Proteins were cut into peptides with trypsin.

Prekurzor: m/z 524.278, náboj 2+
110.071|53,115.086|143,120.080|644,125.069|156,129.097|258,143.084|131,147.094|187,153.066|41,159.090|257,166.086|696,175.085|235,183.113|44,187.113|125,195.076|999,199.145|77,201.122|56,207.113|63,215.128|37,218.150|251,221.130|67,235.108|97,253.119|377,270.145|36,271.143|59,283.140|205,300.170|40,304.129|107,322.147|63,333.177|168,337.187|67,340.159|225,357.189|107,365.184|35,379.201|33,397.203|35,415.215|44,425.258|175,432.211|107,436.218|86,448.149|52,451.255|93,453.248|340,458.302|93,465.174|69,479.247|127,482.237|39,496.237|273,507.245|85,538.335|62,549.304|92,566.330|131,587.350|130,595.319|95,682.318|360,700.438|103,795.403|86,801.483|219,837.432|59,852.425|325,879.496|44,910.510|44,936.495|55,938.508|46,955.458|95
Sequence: AAPGQGIISSF
Reliability: 99%
Modifications: none; Chemical formula: C47H74N12O15; Theoretical neutral mass: 1046.5397 Da; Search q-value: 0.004
Ion assignments:
m/z 115.086: a2
m/z 120.080: immonium F
m/z 125.069: b2-H2O
m/z 143.084: b2
m/z 166.086: y1
m/z 235.108: y2-H2O
m/z 253.119: y2
m/z 283.140: int PGQ
m/z 453.248: int PGQGI
m/z 482.237: b6
m/z 566.330: y5
m/z 595.319: b7